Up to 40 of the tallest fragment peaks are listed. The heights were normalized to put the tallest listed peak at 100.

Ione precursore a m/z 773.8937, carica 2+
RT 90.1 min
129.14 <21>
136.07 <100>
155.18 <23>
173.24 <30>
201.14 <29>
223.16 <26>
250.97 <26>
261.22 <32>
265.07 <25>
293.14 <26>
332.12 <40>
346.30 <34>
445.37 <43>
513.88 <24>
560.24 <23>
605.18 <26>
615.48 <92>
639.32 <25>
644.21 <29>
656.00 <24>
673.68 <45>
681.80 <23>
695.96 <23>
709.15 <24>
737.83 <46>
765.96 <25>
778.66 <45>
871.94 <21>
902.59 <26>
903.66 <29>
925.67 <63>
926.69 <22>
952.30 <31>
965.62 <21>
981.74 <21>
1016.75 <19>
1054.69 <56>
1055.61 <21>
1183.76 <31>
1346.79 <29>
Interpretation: LSYEEFYGILAGGK [very strong]
Modified residues: none
Chemical formula: C73H107N15O22
Calculated monoisotopic mass: 1545.7715 Da
Precursor error: +0.9 ppm
Intensity explained: 52%
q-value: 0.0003
Peak assignments: 129.14 = y(1)-H2O | 136.07 = imm(Y) | 173.24 = a(2) | 201.14 = b(2) | 261.22 = y(3) | 332.12 = y(4) | 346.30 = b(3)-H2O | 445.37 = y(5) | 615.48 = y(7) | 778.66 = y(8) | 925.67 = y(9) | 926.69 = y(9) M+1 | 1054.69 = y(10) | 1055.61 = y(10) M+1 | 1183.76 = y(11) | 1346.79 = y(12)

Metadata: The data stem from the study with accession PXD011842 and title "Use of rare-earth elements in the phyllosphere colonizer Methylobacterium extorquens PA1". The sample under study is from Methylorubrum extorquens PA1. Sample conditions: strain: PA1; material: bacterial cells. The digest was prepared with trypsin. Instrument: Orbitrap Fusion (fragmentation by HCD). Fragment masses are of low resolution, good to about 0.5 m/z.